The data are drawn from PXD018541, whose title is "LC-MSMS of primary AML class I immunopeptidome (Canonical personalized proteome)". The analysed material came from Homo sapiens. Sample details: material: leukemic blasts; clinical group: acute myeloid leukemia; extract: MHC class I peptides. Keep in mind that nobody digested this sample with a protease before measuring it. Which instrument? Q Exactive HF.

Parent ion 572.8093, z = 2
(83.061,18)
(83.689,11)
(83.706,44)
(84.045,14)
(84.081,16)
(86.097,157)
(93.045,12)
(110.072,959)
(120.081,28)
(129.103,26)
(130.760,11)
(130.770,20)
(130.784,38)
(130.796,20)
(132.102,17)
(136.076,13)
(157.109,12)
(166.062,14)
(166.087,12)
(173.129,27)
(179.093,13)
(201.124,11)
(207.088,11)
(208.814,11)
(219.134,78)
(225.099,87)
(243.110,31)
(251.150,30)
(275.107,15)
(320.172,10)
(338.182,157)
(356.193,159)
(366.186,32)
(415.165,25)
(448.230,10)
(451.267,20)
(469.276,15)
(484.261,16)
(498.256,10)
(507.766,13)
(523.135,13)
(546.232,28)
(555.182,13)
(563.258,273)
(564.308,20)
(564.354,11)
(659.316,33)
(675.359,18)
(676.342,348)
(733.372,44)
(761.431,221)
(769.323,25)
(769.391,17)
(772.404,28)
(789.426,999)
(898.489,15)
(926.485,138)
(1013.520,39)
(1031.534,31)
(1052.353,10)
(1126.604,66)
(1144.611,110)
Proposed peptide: RYQDIIHSI (confident)
Modifications: none; Theoretical neutral mass: 1143.6037 Da; Mass error: +0.3 ppm; Protein match: Tyrosine-protein kinase BAZ1B (BAZ1B, Q9UIG0); Species: Homo sapiens
Peak assignments:
132.102: y1
219.134: y2
356.193: y3
469.276: y4
320.172: b2
448.230: b3
563.258: b4
676.342: b5
789.426: b6
926.485: b7
1013.520: b8
201.124: y2-H2O
338.182: y3-H2O
451.267: y4-H2O
564.354: y5-H2O
546.232: b4-NH3
659.316: b5-NH3
772.404: b6-NH3
498.256: b8-H2O^2+
761.431: a6
898.489: a7
1144.611: precursor
207.088: int HS-H2O
225.099: int HS
251.150: int IH
84.045: Q-NH3 immonium
86.097: L/I immonium
110.072: H immonium
136.076: Y immonium